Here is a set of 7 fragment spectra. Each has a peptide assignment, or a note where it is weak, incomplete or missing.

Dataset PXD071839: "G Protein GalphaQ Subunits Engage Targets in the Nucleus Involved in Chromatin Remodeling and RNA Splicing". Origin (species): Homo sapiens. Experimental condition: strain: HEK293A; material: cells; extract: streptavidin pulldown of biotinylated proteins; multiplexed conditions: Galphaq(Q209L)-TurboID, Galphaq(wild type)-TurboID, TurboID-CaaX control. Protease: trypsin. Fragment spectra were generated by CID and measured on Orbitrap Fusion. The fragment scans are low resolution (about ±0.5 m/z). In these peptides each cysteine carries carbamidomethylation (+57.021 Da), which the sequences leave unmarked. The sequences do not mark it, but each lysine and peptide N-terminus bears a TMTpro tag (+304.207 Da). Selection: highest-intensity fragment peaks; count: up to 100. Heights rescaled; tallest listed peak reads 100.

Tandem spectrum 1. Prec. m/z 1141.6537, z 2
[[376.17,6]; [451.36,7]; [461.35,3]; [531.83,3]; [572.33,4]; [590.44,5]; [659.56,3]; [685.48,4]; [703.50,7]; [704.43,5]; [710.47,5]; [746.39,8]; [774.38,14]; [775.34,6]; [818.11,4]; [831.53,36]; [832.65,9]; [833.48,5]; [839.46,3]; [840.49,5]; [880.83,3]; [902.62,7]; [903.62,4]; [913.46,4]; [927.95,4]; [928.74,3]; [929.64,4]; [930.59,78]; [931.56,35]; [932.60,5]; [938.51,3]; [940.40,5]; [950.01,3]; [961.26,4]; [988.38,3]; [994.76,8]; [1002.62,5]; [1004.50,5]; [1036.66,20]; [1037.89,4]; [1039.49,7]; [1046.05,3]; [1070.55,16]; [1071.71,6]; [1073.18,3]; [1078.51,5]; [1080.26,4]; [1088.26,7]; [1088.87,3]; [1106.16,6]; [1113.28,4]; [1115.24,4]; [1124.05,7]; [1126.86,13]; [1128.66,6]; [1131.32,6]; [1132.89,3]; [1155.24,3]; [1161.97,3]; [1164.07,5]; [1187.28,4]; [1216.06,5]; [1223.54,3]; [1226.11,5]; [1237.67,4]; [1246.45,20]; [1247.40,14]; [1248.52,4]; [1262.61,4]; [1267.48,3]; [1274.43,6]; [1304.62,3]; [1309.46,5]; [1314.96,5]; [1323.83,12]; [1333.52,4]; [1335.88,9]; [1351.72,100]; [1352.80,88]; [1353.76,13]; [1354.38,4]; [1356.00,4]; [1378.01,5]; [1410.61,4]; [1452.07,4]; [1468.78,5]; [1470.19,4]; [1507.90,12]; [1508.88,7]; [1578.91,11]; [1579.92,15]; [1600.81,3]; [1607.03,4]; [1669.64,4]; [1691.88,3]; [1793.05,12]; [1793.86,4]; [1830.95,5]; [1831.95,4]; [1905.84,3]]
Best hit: AITIAGVPQSVTECVK at M+1 (0.90)
Chemical formula: C88[13C]14H175N21[15N]4O30S; Theoretical neutral mass: 2280.3008 Da; Matched intensity: 56%; Taxon: Homo sapiens
Ion assignments: 451.36 = y1, 461.35 = a2, 572.33 = b3-18, 590.44 = b3, 685.48 = b4-18, 703.50 = b4, 710.47 = y3, 774.38 = b5, 775.34 = b5 13C, 831.53 = b6, 832.65 = b6 13C, 839.46 = y4, 902.62 = a7, 930.59 = b7, 931.56 = b7 13C, 940.40 = y5, 1039.49 = y6, 1237.67 = y8-17, 1323.83 = b11-18, 1351.72 = y9, 1352.80 = y9 13C, 1507.90 = y11, 1508.88 = y11 13C, 1578.91 = y12, 1691.88 = y13, 1793.05 = y14, 1793.86 = y14 13C, 1830.95 = b15, 1831.95 = b15 13C

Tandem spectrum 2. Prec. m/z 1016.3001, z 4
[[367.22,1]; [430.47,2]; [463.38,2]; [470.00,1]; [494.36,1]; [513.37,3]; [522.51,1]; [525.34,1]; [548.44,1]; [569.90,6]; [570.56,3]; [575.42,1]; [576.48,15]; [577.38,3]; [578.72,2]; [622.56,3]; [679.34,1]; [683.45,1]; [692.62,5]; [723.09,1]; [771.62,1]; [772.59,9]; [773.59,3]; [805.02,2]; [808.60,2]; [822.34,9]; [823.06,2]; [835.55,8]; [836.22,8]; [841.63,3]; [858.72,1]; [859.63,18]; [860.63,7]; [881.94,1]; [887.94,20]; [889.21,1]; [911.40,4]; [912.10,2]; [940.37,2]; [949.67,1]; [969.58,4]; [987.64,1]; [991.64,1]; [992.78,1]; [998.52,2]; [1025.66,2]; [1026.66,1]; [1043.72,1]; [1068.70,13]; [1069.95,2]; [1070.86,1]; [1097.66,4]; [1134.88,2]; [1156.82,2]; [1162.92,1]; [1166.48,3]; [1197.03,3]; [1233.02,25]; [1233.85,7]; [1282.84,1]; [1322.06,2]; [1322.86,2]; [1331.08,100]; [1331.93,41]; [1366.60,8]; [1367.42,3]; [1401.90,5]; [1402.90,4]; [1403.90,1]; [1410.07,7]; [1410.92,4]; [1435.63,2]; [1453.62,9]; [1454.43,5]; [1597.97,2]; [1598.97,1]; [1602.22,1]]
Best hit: SALPVSPSISSAPVPVEIEN[Deamidated]LPQSPGTDQHDRK (0.75); or SALPVSPSISSAPVPVEIENLPQ[Deamidated]SPGTDQHDRK (0.10)
These differ only in where the modification sits.
Taxon: Homo sapiens
Ion assignments, taking the likeliest candidate: 463.38 = b2, 576.48 = b3, 577.38 = b3 13C, 772.59 = b5, 773.59 = b5 13C, 835.55 = y12(2+), 859.63 = y4 or b6, 887.94 = y21(3+), 1068.70 = y27(3+), 1097.66 = y28(3+), 1156.82 = b9, 1233.02 = y19(2+), 1331.08 = y21(2+), 1366.60 = y22(2+), 1453.62 = y24(2+), 1597.97 = b14, 1598.97 = b14 13C

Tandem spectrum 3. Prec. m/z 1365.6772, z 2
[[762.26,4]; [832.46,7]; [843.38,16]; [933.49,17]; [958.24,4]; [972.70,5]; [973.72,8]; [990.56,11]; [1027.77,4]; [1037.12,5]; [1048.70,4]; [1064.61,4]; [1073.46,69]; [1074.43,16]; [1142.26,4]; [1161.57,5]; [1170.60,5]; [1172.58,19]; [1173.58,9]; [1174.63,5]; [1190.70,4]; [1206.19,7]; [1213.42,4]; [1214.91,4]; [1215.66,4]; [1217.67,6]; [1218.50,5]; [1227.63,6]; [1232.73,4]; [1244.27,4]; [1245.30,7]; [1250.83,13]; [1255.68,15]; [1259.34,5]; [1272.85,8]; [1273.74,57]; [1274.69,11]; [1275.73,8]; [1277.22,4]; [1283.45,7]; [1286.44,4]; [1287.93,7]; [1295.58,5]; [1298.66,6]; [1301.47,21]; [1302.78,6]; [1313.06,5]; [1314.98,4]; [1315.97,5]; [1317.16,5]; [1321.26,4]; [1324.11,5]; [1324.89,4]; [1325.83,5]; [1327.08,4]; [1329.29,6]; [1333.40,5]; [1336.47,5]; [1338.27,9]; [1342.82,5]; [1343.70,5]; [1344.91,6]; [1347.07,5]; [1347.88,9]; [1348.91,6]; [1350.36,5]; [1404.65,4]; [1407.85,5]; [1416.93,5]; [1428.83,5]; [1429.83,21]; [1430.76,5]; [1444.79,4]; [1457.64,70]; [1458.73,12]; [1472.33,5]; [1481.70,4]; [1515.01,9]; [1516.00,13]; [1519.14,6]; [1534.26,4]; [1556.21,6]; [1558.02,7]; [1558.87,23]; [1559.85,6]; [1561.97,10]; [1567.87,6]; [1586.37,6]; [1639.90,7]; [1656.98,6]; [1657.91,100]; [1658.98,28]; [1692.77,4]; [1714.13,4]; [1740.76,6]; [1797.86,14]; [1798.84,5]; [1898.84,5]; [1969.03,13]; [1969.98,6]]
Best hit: LEGDLTGPSVGVEVPDVELECPD (0.90)
Chemical formula: C111[13C]7H189N25[15N]2O44S; Theoretical neutral mass: 2729.3278 Da; Matched intensity: 60%; Taxon: Homo sapiens
Ion assignments: 762.26 = y6, 832.46 = b5, 843.38 = y7-18, 933.49 = b6, 990.56 = b7, 1073.46 = y9, 1074.43 = y9 13C, 1172.58 = y10, 1173.58 = y10 13C, 1255.68 = b10-18, 1273.74 = b10, 1274.69 = b10 13C, 1301.47 = y11, 1302.78 = a11, 1429.83 = b12, 1430.76 = b12 13C, 1457.64 = y13, 1458.73 = y13 13C, 1558.87 = b13, 1559.85 = b13 13C, 1639.90 = b14-18, 1657.91 = b14, 1658.98 = b14 13C, 1740.76 = y16, 1797.86 = y17, 1798.84 = y17 13C, 1898.84 = y18, 1969.03 = b17, 1969.98 = b17 13C

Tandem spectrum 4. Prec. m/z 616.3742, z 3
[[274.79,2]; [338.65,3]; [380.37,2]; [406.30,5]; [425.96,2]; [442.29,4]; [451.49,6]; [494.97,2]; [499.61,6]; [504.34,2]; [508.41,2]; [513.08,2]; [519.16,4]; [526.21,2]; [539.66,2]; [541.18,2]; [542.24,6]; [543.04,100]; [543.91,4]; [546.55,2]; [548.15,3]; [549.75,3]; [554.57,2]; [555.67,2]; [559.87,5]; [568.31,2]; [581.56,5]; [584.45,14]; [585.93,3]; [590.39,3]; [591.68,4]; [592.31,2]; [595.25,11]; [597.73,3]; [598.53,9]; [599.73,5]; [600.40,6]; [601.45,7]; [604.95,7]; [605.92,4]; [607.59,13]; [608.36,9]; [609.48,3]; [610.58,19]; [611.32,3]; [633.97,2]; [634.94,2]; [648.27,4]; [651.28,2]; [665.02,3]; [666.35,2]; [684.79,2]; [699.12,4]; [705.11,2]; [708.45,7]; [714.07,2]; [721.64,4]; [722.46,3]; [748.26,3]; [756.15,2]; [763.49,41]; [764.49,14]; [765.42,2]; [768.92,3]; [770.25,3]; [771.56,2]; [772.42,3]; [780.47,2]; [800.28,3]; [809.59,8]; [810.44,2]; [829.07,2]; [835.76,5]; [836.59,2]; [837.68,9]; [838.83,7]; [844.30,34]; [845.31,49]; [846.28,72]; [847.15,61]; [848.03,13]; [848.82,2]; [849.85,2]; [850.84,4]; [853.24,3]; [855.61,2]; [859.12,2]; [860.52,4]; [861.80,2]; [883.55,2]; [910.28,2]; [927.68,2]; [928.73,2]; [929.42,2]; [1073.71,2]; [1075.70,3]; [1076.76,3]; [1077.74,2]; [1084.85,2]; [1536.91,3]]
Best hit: TLEN[Deamidated]SNKK (0.99)
Chemical formula: C62[13C]21H142N14[15N]6O25; Theoretical neutral mass: 1846.0982 Da; Matched intensity: 29%; Taxon: Homo sapiens
Ion assignments: 406.30 = b1, 451.49 = y1, 543.04 = y4(2+), 600.40 = y5(2+), 610.58 = precursor-18(3+), 648.27 = b3, 665.02 = y6(2+), 699.12 = b7(2+), 721.64 = y7(2+), 763.49 = b4, 764.49 = b4 13C, 883.55 = y2

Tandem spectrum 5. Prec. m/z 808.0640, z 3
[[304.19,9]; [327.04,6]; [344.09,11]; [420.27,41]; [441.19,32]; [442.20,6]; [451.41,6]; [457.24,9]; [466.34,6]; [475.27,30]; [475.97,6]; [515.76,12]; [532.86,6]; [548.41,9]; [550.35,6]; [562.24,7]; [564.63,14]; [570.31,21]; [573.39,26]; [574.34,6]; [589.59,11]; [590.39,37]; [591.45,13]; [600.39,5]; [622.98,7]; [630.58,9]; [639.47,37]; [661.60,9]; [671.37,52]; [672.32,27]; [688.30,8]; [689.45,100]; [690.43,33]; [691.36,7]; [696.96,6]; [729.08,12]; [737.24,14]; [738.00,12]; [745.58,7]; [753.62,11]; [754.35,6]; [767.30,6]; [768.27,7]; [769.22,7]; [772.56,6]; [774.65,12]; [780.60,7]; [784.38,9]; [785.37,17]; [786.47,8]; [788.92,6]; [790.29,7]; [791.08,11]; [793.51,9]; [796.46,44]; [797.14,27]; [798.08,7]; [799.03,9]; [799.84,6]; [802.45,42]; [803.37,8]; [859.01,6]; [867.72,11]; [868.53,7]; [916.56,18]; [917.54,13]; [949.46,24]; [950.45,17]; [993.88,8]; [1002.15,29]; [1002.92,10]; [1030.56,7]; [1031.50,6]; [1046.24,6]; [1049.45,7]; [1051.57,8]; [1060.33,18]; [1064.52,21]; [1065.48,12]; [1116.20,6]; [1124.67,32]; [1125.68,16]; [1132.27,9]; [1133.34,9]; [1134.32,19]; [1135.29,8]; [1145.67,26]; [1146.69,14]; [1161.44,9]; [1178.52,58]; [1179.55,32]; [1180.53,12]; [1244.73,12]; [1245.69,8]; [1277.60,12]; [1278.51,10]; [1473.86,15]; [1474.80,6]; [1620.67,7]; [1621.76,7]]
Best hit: N[Deamidated]GLVINNDVNDFMTEHER (0.98)
Chemical formula: C96[13C]7H161N27[15N]2O36S; Theoretical neutral mass: 2421.1555 Da; Matched intensity: 62%; Taxon: Homo sapiens
Ion assignments: 304.19 = y2, 420.27 = b1, 441.19 = y3, 442.20 = y3 13C, 475.27 = y7(2+), 532.86 = y8(2+), 570.31 = y4, 573.39 = b3-17 or b8(2+), 590.39 = b3, 591.45 = b3 13C, 622.98 = b9(2+), 639.47 = y10(2+), 671.37 = y5, 672.32 = y5 13C, 689.45 = b4, 690.43 = b4 13C, 696.96 = y11(2+), 784.38 = y6-18, 785.37 = y6-17, 786.47 = y6-17 13C, 867.72 = y14(2+) or b13-18(2+), 916.56 = b6, 917.54 = b6 13C, 949.46 = y7, 950.45 = y7 13C, 1002.15 = y17(2+), 1030.56 = b7, 1031.50 = b7 13C, 1060.33 = b16(2+), 1064.52 = y8, 1065.48 = y8 13C, 1124.67 = b17(2+), 1145.67 = b8, 1146.69 = b8 13C, 1178.52 = y9, 1179.55 = y9 13C, 1244.73 = b9, 1245.69 = b9 13C, 1277.60 = y10, 1278.51 = y10 13C, 1473.86 = b11, 1474.80 = b11 13C, 1620.67 = y13, 1621.76 = y13 13C

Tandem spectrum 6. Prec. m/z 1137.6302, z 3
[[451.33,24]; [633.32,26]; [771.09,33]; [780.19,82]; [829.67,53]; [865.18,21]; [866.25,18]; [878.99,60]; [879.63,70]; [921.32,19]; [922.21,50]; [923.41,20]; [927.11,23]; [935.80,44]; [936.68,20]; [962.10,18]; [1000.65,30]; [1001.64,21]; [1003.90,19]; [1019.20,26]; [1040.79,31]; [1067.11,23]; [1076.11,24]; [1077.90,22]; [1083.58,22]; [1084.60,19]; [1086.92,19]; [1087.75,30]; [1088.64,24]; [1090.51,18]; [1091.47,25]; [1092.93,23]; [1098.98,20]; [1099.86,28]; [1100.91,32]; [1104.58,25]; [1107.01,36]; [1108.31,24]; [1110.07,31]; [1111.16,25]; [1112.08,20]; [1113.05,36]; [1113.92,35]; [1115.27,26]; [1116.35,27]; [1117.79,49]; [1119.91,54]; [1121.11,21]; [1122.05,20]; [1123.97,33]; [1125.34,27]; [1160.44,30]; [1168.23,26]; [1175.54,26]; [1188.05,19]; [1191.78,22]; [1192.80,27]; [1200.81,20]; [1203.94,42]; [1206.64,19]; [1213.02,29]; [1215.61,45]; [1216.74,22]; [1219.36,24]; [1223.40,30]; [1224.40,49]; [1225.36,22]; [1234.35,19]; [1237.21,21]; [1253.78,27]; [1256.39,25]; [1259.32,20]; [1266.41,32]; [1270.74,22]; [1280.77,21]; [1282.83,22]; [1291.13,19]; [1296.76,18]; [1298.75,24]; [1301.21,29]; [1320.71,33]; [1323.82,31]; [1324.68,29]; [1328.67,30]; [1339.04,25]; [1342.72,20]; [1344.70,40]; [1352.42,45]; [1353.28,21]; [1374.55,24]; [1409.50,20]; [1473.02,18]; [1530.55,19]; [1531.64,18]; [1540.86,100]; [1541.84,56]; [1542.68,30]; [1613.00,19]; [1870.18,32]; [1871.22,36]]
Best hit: WPLWLSPFQVVVIPVGSEQEEYAK at M+1 (0.85)
Chemical formula: C151[13C]14H247N31[15N]4O42; Theoretical neutral mass: 3408.8619 Da; Matched intensity: 21%; Taxon: Homo sapiens
Ion assignments: 451.33 = y1, 771.09 = y11(2+), 878.99 = b12(2+), 935.80 = b13(2+), 1000.65 = b5, 1001.64 = b5 13C, 1087.75 = b6, 1088.64 = b6 13C, 1200.81 = y7, 1234.35 = b19(2+), 1270.74 = y8-17, 1298.75 = b20(2+), 1344.70 = y9, 1540.86 = y11, 1541.84 = y11 13C, 1870.18 = b13, 1871.22 = b13 13C

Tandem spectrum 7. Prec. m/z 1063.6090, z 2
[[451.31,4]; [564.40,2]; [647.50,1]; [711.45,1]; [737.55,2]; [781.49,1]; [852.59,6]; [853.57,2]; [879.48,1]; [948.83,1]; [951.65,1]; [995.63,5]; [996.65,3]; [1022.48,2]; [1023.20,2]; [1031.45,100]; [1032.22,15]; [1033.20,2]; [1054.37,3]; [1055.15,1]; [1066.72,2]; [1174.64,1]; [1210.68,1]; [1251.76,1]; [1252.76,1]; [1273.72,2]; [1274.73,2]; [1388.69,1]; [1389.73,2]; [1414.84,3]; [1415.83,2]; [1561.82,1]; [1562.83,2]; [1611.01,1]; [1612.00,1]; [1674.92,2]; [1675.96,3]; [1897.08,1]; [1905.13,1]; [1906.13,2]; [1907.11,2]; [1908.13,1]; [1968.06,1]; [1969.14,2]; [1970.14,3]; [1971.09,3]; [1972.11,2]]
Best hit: KDVDNAYM[Oxidation]IK at M+1 (0.90)
Chemical formula: C76[13C]21H160N16[15N]6O27S; Theoretical neutral mass: 2124.2071 Da; Matched intensity: 20%; Taxon: Homo sapiens
Ion assignments: 451.31 = y1, 564.40 = y2, 711.45 = y3, 737.55 = b1, 852.59 = b2, 853.57 = b2 13C, 951.65 = b3, 1054.37 = precursor-18(2+), 1251.76 = b6, 1252.76 = b6 13C, 1273.72 = y8, 1274.73 = y8 13C, 1414.84 = b7, 1415.83 = b7 13C, 1561.82 = b8, 1562.83 = b8 13C, 1674.92 = b9, 1675.96 = b9 13C